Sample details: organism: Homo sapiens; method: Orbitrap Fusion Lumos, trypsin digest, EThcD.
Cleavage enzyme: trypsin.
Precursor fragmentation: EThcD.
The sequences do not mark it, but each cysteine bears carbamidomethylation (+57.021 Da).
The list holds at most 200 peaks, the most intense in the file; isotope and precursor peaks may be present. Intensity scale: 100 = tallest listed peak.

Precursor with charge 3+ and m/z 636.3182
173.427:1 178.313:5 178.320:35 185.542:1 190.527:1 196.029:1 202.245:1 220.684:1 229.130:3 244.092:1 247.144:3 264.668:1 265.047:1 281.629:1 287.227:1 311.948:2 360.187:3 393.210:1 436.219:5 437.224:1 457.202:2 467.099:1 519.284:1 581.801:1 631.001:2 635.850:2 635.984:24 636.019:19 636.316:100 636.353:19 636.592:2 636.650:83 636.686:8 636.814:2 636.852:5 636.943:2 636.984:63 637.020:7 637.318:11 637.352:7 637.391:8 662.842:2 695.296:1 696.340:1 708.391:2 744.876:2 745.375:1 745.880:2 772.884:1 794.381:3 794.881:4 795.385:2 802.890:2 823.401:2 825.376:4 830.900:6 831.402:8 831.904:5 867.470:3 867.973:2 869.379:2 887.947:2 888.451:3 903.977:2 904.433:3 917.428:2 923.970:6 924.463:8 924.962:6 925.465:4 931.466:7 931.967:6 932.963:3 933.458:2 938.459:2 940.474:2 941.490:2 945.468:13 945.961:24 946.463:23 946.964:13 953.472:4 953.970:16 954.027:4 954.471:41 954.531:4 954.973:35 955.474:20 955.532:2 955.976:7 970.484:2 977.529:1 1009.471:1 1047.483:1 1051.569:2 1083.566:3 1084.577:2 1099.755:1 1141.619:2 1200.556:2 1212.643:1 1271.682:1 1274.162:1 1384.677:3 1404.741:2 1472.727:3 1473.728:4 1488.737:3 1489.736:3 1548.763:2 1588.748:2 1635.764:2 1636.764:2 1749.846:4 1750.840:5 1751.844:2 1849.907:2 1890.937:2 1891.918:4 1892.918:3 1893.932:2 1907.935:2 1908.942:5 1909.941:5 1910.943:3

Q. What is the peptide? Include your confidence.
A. VFGDYPELDFLADLHR, high

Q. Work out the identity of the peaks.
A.
y12	1488.74
y12^2+	744.88
y14^2+	830.90
y15^2+	904.43
z6	708.39
z8	970.48
z9	1083.57
z12	1472.73
z13^2+	794.38
b2	247.14
c4	436.22
c6	696.34
c7	825.38
c10	1200.56
c12	1384.68
c15	1749.85
z9+H	1084.58
z12+H	1473.73
p^3+	636.32
p^2+	953.97
c4 13C	437.22
p^3+ 13C	636.65
y12^2+ 13C	745.38
y12^2+ 13C2	745.88
z13^2+ 13C	794.88
z13^2+ 13C2	795.39
y14^2+ 13C	831.40
y14^2+ 13C2	831.90
y12 13C	1489.74
c15 13C	1750.84
c15 13C2	1751.84

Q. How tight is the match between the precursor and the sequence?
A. Theoretical m/z 636.3160; mass error +3.5 ppm.